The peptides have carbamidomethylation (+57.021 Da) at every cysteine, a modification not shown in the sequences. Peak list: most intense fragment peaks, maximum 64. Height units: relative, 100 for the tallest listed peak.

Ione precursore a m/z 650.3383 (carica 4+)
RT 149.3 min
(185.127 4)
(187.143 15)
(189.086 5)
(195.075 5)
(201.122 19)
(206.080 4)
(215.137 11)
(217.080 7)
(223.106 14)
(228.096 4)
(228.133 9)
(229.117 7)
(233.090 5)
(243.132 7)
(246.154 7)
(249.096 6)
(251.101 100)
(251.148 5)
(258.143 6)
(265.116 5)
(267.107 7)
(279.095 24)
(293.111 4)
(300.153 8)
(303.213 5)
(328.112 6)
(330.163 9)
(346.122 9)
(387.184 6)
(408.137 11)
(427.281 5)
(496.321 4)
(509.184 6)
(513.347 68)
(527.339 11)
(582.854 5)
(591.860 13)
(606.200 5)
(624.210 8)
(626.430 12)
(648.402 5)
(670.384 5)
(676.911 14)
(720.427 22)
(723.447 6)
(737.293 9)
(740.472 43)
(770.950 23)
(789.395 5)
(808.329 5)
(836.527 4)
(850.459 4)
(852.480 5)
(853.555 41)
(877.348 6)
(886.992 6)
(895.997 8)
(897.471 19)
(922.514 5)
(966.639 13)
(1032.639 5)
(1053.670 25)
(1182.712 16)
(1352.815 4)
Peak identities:
185.127 → internal LA
189.086 → internal TS
201.122 → internal SL
215.137 → internal LE-CO
217.080 → internal TD
228.133 → internal LN
229.117 → internal DL
243.132 → internal LE
251.101 → a2
258.143 → internal SGL
265.116 → internal YT
279.095 → b2
293.111 → internal YE
300.153 → internal DLA
303.213 → y2
328.112 → internal ETD-H2O
330.163 → internal TDL
346.122 → internal ETD
387.184 → internal DLAS
408.137 → b3
427.281 → y7²⁺
496.321 → y4-NH3
509.184 → b4
513.347 → y4
527.339 → y9²⁺
582.854 → y10-H2O²⁺
591.860 → y10²⁺
606.200 → b5-H2O
624.210 → b5
626.430 → y5
648.402 → y11²⁺
676.911 → y12²⁺
720.427 → y13²⁺
723.447 → y6-NH3
737.293 → b6
740.472 → y6
770.950 → y14²⁺
808.329 → b7
836.527 → y7-NH3
852.480 → y15²⁺
853.555 → y7
877.348 → b8-H2O
886.992 → y16-H2O²⁺
895.997 → y16²⁺
922.514 → y17-H2O²⁺
966.639 → y8
1053.670 → y9
1182.712 → y10
1352.815 → y12
Rank 1: DYETDLASYTSGLESLLNIPIKR
How sure: secure
Not ruled out: -
Modifications: none
Mass error: +0.6 ppm
Explained intensity: 86%
Backbone bonds with an ion: 19 of 22
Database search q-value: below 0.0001
Protein: Desmoplakin b (LOC115591463, A0A671W225)
Organism: Sparus aurata
Residues the ladder does not order: D1-Y2, P20-I21, K22-R23

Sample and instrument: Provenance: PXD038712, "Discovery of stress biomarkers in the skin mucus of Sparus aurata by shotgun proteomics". The sample was obtained from Sparus aurata. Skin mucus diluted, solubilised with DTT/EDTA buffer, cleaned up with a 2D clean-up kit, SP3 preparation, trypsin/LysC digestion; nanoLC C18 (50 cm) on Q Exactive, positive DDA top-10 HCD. The sample: material: skin mucus; treatment: hypoxia. The peptides come from proteins digested with trypsin. The instrument used was Q Exactive.